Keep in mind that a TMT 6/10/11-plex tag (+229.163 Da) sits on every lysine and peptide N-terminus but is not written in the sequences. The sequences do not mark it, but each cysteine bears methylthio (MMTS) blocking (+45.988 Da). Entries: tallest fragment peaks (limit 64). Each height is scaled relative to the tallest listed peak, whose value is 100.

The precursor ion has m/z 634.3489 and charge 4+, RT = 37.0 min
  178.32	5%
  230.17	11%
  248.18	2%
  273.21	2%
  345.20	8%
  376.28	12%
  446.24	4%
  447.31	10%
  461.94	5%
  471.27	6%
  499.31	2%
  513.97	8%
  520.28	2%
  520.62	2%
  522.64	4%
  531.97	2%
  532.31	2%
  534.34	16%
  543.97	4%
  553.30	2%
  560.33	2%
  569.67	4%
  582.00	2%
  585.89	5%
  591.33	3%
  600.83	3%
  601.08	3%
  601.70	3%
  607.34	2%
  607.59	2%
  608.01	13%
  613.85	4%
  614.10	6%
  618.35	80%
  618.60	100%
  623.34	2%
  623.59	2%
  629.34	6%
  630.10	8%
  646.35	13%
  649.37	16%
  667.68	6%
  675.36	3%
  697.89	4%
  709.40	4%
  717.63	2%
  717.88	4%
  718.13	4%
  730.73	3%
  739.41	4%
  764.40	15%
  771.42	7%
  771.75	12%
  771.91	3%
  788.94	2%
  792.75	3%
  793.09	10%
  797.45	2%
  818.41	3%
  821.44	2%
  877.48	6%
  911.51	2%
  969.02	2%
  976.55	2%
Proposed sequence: DTPPKREEM[Oxidation]VLDDSAK (very high, 99%)
Calculated monoisotopic mass: 2533.3666 Da; Matched intensity: 65%; Cleavages seen: 11 of 15; Source protein: Sarcoplasmic/endoplasmic reticulum calcium ATPase 1 (Atp2a1, Q8R429); Protein positions: 568-583; Organism: Mus musculus
Assigned peaks: 230.17: cleaved tag | 345.20: b_1 | 376.28: y_1 | 446.24: b_2 | 447.31: y_2 | 471.27: b_8^3+ | 499.31: b_5^2+ | 520.28: b_9^3+ | 520.62: b_9^3+ isotope | 534.34: y_3 | 553.30: b_10^3+ | 618.35: prec-CH4SO^4+ | 618.60: prec-CH4SO^4+ isotope | 629.34: b_12^3+ | 630.10: prec-NH3^4+ | 649.37: y_4 | 667.68: b_13^3+ | 697.89: b_8-NH3^2+ | 730.73: y_15^3+ | 764.40: y_5 | 877.48: y_6 | 976.55: y_7

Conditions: The analysed material came from Mus musculus. The sample: strain: C57BL/6J; material: quadriceps muscle; extract: TiO2 phosphopeptide enrichment (acetyl-lysine flow-through); sex: male; mixed groups: young, aged, aged + Corylin, pooled reference. Digestion protease: trypsin. Acquisition instrument: Orbitrap Fusion Lumos.